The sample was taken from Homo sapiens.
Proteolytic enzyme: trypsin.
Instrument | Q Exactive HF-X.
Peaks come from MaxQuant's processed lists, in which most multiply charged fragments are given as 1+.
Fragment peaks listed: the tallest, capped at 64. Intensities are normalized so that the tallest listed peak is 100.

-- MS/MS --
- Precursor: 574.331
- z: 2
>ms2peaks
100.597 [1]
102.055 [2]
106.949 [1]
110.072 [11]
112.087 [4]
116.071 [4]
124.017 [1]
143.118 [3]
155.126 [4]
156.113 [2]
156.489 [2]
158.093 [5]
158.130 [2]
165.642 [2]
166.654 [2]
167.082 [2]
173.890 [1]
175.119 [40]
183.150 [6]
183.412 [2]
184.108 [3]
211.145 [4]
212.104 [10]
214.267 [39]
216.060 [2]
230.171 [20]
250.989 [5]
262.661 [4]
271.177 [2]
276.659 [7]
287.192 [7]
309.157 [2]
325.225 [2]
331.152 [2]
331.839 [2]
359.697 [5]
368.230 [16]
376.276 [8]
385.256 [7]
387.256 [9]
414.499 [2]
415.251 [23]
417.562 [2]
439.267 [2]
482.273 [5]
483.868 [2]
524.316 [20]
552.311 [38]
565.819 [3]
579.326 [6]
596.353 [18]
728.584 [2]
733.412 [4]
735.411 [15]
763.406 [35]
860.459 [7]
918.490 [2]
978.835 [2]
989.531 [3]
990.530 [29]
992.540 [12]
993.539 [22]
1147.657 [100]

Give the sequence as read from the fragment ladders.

The precursor ion (m/z 574.331, charge 2+) has a neutral mass of 1146.647 Da.

We read the y series from the C-terminus, starting from water plus a proton (19.018):
y1 175.119: +156.101 = R
y3 385.256: +210.137 = a gap, perhaps L/I + P
y5 596.353: +211.097 = a gap, perhaps N + P
y6 733.412: +137.059 = H
The gap from the last y ion to the whole peptide (MH+) is 414.24, which corresponds to a gap, perhaps A + N, or G + Q, after taking off the terminal +229.16

b series, read from the N-terminus, starting from a proton (1.007):
b1 287.192: +286.185 = G with the terminal +229.16
b2 415.251: +128.059 = Q
b3 552.311: +137.060 = H
b5 763.406: +211.095 = a gap, perhaps N + P
b6 860.459: +97.053 = P
MH+ less water exceeds the last b ion by 269.19, corresponding to a gap, perhaps L/I + R

From b 860.459, y 175.119 and the neutral mass: 113.08 = L/I

The steps fix [TMT6plex]-GQH[gap 211.095]PLR, where a mass stands for residues that they leave open. Read L as L or I.

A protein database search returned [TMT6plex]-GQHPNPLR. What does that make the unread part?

The gap of 211.095 is PN, calculated 211.096.
Peptide mass: 1146.646 Da (calculated).

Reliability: 0.98
Peak identities:
mz,ion
1147.657,precursor
175.119,y1
552.311,b3
763.406,b5
415.251,b2
230.171,cleaved tag
524.316,a3
596.353,y5
368.230,y3-NH3
735.411,a5
110.072,immonium H
212.104,int(PN)
387.256,a2
860.459,b6
287.192,b1
385.256,y3
183.150,int(PL-CO)
579.326,y5-NH3
158.093,y1-NH3
482.273,y4-NH3
112.087,immonium R-NH3
211.145,int(PL)
733.412,y6
184.108,int(PN-CO)
565.819,precursor-NH3 2+
271.177,y2-NH3
309.157,int(PNP)